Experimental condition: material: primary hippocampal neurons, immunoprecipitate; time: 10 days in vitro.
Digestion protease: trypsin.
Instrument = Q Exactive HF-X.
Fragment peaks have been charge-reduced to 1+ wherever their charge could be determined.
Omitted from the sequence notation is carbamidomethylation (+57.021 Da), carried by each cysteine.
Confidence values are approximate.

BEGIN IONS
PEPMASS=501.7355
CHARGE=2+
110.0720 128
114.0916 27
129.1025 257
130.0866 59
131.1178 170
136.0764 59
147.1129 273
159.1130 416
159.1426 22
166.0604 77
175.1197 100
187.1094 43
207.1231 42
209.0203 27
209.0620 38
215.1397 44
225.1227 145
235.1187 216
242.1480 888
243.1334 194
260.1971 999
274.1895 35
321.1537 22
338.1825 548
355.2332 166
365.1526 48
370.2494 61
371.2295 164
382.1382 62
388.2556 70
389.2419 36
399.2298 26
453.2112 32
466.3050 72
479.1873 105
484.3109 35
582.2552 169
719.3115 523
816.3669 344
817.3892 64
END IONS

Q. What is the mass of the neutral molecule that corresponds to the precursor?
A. 1001.456 Da, which is the difference m/z − 1.00728 multiplied by 2.

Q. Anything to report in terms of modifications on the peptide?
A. No, none to report.

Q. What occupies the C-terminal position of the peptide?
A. Arginine, i.e. R.

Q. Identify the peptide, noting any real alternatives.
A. SVPHEDYR
Estimated confidence: 0.99

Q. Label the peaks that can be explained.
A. 338.1825 is y2, 719.3115 is y5, 159.1130 is a2, 816.3669 is y6, 582.2552 is y4, 110.0720 is imm. H, 479.1873 is PHED internal, 175.1197 is y1, 382.1382 is HED internal, 136.0764 is imm. Y, 187.1094 is b2, 453.2112 is y3, 321.1537 is y2-NH3

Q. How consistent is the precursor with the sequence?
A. m/z calculated: 501.7356. Resulting error: -0.2 ppm.